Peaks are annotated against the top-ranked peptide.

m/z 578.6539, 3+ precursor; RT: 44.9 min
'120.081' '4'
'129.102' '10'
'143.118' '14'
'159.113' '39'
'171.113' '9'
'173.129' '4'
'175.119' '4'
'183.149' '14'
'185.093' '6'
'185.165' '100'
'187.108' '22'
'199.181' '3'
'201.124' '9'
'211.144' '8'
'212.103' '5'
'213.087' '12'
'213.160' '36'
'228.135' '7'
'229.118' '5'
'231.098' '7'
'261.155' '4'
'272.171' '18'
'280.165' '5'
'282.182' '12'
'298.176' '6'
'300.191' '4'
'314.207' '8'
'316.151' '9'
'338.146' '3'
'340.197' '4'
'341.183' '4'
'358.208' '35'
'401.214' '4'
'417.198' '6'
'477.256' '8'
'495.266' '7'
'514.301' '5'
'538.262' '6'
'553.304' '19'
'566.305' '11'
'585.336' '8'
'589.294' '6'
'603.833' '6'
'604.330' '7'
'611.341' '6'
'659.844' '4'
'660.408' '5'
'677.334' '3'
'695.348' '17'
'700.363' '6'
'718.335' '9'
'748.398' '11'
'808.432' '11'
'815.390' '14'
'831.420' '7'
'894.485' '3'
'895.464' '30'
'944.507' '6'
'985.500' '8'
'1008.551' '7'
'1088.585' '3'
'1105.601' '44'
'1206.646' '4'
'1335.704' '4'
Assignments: 261.16 -> y(2) | 358.21 -> y(3) | 495.27 -> y(4) | 566.31 -> y(5) | 695.35 -> y(6) | 808.43 -> y(7) | 895.46 -> y(8) | 1008.55 -> y(9) | 1105.60 -> y(10) | 553.30 -> y(10)(2+) | 1206.65 -> y(11) | 603.83 -> y(11)(2+) | 213.16 -> b(2) | 300.19 -> b(3) | 129.10 -> y(1)-H2O | 340.20 -> y(3)-H2O | 341.18 -> y(3)-NH3 | 477.26 -> y(4)-H2O | 282.18 -> b(3)-H2O | 611.34 -> b(6)-H2O | 185.17 -> a(2) | 159.11 -> internal SV-CO | 173.13 -> internal LS-CO | 183.15 -> internal PL-CO | 187.11 -> internal SV | 201.12 -> internal LS | 211.14 -> internal PL | 212.10 -> internal PN | 213.09 -> internal ET-H2O | 229.12 -> internal VE | 231.10 -> internal ET | 280.17 -> internal PLS-H2O | 298.18 -> internal PLS | 314.21 -> internal LSI | 316.15 -> internal SVE | 338.15 -> internal Q(deam)AH | 417.20 -> internal SVET | 604.33 -> y(11)(2+) 13C
Ranked matches:
1. VLSVETPLSIQ(deam)AHPNK (0.99)
Modifications: deamidation on Q11
Share of listed intensity explained: 76%
Protein: Mannose-6-phosphate isomerase (MPI, P34949)
Species: Homo sapiens
Residues whose order the peaks leave open: V1-L2, V4-E5, N15-K16

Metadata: The sample derives from Homo sapiens. The digesting enzyme was trypsin. Fragmented using HCD.